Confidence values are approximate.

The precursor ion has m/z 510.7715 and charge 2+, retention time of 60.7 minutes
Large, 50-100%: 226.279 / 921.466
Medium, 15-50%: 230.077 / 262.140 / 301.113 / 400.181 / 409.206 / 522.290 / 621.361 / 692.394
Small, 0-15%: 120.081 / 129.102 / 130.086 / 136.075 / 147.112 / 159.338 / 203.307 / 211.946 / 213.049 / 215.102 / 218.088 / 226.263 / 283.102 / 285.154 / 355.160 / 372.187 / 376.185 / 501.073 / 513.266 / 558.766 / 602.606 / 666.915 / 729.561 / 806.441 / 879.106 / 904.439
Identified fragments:
- immonium F, 120.081
- y(1)-18, 129.102
- y(1)-17, 130.086
- y(1), 147.112
- b(2), 215.102
- int. N(+0.98)N, 230.077
- y(2), 262.140
- int. NAV, 285.154
- int. N(+0.98)NA, 301.113
- a(4), 372.187
- int. LFD, 376.185
- b(4), 400.181
- y(3), 409.206
- y(4), 522.290
- y(5), 621.361
- y(6), 692.394
- y(7), 806.441
- y(8)-17, 904.439
- y(8), 921.466
Possible sequences:
1) VN(+0.98)NAVLFDK, probability 99%
Mods: deamidation on N2 | Chemical formula: C46H73N11O15 | Calculated monoisotopic mass: 1019.5288 Da | Matched intensity: 65% | Bond coverage: 8 of 8 | From protein: 40S ribosomal protein S25 (CHLRE_08g382500v5, A8IZ36) | Neutral mass: 1019.528 Da | Residues the ladder does not order: none

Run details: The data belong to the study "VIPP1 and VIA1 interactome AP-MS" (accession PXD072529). The study covers Synechocystis sp. PCC 6803 and Chlamydomonas reinhardtii. Sample details: extract: co-immunoprecipitation eluate, in-gel trypsin digest. Proteins were digested with trypsin. Spectra were acquired by HCD fragmentation.